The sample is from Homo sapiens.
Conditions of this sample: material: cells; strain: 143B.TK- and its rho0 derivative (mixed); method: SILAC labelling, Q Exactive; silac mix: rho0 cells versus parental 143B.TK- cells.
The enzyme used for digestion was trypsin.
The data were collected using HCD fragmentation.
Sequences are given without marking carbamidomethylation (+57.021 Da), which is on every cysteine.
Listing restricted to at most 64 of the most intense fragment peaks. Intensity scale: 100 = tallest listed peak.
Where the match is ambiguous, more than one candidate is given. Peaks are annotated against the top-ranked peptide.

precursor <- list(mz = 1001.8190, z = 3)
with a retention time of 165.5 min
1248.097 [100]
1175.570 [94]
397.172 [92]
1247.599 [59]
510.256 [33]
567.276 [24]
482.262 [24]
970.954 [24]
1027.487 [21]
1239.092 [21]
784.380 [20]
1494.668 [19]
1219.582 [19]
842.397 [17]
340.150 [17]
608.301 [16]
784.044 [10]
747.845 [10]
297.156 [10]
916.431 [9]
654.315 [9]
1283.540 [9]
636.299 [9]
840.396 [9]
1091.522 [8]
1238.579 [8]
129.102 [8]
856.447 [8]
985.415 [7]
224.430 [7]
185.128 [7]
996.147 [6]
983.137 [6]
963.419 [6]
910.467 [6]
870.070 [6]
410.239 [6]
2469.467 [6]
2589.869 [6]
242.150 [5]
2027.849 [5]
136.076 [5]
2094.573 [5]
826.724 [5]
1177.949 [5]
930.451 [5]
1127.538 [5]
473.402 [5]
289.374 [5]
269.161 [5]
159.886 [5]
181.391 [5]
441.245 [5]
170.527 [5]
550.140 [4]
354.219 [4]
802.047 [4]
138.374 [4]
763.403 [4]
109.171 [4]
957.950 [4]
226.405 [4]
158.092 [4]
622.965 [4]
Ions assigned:
- immonium Y, 136.076
- y1-NH3, 158.092
- int(QL), 242.150
- int(PAQ), 297.156
- b3, 340.150
- b4, 397.172
- int(PAQL), 410.239
- a5, 482.262
- b5, 510.256
- b6, 567.276
- y6, 608.301
- b7-H2O, 636.299
- b7, 654.315
- y14++, 747.845
- y16++, 840.396
- y8, 842.397
- y19++, 970.954
- precursor-NH3+++, 996.147
- y20++, 1027.487
- y21++, 1091.522
- y23++, 1175.570
- b13-H2O, 1219.582
- y25-H2O++, 1238.579
- y25-NH3++, 1239.092
- y25++, 1247.599
- y25++ M+1, 1248.097
- y14, 1494.668
Peptide matches:
  (pyro)-QDLGLGSPAQLSSSGKPGTAYYSFSATSSR 0.90
Modifications: cyclisation to pyroglutamate on the N-terminus
Molecular formula: C130H199N35O47
Mass error: +3.1 ppm
Explained intensity: 75%
Cleavages seen: 12 of 29
Protein: Transcription factor 12 (TCF12, Q99081)
Position in protein: 136-165
Organism: Homo sapiens
Order not shown by the fragments: Q1-L3, P8-A9, G15-K16, P17-Y22, S23-F24, S25-R30